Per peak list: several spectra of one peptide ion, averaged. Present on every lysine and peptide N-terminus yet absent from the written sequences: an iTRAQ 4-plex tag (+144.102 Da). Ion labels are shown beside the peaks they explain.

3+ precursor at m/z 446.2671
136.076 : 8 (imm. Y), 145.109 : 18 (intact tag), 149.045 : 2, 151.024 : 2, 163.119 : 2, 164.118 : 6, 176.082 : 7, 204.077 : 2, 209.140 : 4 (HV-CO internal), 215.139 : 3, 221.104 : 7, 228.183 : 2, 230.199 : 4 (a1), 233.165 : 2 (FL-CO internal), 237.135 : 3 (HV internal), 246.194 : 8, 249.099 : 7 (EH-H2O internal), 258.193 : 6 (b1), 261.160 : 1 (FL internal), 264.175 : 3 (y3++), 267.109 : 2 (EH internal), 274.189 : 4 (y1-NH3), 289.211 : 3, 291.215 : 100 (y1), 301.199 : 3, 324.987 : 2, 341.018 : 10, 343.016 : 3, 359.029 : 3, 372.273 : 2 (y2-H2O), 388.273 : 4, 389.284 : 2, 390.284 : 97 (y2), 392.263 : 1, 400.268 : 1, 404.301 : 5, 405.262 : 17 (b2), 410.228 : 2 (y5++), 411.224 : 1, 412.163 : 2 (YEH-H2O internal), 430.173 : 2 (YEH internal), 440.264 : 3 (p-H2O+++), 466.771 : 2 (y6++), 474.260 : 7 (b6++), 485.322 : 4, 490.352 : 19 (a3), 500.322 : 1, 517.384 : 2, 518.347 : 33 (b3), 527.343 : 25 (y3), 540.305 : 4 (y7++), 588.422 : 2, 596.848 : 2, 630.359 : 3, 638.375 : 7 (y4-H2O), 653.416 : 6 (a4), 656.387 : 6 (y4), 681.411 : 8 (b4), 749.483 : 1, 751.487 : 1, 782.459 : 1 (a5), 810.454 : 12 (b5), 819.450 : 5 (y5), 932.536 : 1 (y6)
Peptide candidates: {"IFLYEHVK": "confident, 99%"}
PTMs: only the fixed ones
Chemical formula: C60[13C]6H101N13[15N]2O14
Explained intensity: 82%

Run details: Sampled organism(s): Plasmodium falciparum. Fragmented by HCD.